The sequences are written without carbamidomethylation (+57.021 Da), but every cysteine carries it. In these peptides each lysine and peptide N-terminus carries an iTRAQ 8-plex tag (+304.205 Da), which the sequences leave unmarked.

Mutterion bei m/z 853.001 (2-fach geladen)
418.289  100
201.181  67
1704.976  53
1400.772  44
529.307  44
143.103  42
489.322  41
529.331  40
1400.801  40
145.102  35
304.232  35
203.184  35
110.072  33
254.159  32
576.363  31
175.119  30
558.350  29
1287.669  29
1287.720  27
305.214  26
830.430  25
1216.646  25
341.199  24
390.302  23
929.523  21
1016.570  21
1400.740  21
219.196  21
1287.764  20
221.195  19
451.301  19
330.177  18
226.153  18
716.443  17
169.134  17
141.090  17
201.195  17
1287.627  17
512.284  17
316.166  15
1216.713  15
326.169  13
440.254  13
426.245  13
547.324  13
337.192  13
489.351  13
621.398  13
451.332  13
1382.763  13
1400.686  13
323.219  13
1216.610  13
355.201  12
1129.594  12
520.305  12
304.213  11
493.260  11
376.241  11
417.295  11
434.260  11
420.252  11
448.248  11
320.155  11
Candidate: LASISVATEGPVTR, 0.99
Elemental formula: C67[13C]7H129N20[15N]O24
Theoretical neutral mass: 1703.9725 Da
Intensity explained: 32%
Backbone bonds with an ion: 6 of 13
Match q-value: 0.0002
Protein: Cortactin-binding protein 2 (Cttnbp2, Q2IBD4)
Protein's organism: Rattus norvegicus
Order not shown by the fragments: I4-V6, A7-E9, G10-T13
What each peak is:
418.289  100 (b1+)
201.181  67 (?)
1704.976  53 (prec+)
1400.772  44 (?)
529.307  44 (y5+)
143.103  42 (?)
489.322  41 (b2+)
529.331  40 (?)
1400.801  40 (?)
145.102  35 (?)
304.232  35 (?)
203.184  35 (?)
110.072  33 (?)
254.159  32 (?)
576.363  31 (b3+)
175.119  30 (y1+)
558.350  29 (b3-H2O+)
1287.669  29 (y13+)
1287.720  27 (?)
305.214  26 (whole tag)
830.430  25 (y8+)
1216.646  25 (y12+)
341.199  24 (?)
390.302  23 (a1+)
929.523  21 (?)
1016.570  21 (?)
1400.740  21 (?)
219.196  21 (?)
1287.764  20 (?)
221.195  19 (?)
451.301  19 (?)
330.177  18 (?)
226.153  18 (?)
716.443  17 (?)
169.134  17 (?)
141.090  17 (?)
201.195  17 (?)
1287.627  17 (?)
512.284  17 (y5-NH3+)
316.166  15 (?)
1216.713  15 (?)
326.169  13 (?)
440.254  13 (?)
426.245  13 (?)
547.324  13 (?)
337.192  13 (?)
489.351  13 (?)
621.398  13 (?)
451.332  13 (?)
1382.763  13 (?)
1400.686  13 (?)
323.219  13 (?)
1216.610  13 (?)
355.201  12 (?)
1129.594  12 (y11+)
520.305  12 (?)
304.213  11 (?)
493.260  11 (?)
376.241  11 (?)
417.295  11 (?)
434.260  11 (?)
420.252  11 (?)
448.248  11 (?)
320.155  11 (?)

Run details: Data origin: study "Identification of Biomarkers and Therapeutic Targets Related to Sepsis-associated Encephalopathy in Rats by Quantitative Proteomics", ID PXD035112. Organism: Rattus norvegicus. Sample conditions: strain: Sprague-Dawley; material: whole brain tissue; time: 24 h after surgery; mixed groups: cecal ligation and puncture sepsis and sham surgery. enzyme=trypsin. Acquisition was done on TripleTOF 5600.